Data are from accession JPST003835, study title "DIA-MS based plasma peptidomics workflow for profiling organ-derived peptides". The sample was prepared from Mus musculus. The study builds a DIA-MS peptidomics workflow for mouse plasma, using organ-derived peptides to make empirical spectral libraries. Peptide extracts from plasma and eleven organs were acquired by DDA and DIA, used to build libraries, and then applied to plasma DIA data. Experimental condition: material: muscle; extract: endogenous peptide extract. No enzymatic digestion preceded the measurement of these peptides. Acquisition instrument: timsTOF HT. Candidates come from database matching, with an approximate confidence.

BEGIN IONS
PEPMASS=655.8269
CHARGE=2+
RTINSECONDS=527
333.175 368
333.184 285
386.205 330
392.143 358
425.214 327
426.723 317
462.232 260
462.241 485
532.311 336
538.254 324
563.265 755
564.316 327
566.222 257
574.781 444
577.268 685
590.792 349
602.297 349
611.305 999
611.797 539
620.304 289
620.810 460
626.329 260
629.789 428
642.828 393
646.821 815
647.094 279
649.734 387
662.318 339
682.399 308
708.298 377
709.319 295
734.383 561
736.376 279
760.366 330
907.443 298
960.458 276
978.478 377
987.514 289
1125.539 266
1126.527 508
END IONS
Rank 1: GKFEDMAKADKA
Certainty: 98%
Other possibilities: -
Modifications: none; Chemical formula: C56H91N15O19S; Calculated mass: 1309.6336 Da; Error: +4.3 ppm; Backbone bonds with an ion: 8 of 11; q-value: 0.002; Measured neutral mass: 1309.639 Da; Residues whose order the peaks leave open: G1-K2, F3-E4, D10-K11
Fragment matches: y3 at 333.175, y4-H2O at 386.205, y8 2+ at 425.214, b4 at 462.232, y5 at 532.311, b10-H2O 2+ at 538.254, y10 2+ at 563.265, b5 at 577.268, b11-H2O 2+ at 602.297, b11 2+ at 611.305, precursor-H2O 2+ at 646.821, b6 at 708.298, y7 at 734.383, b8 at 907.443, b9-H2O at 960.458, b9 at 978.478, y10 at 1125.539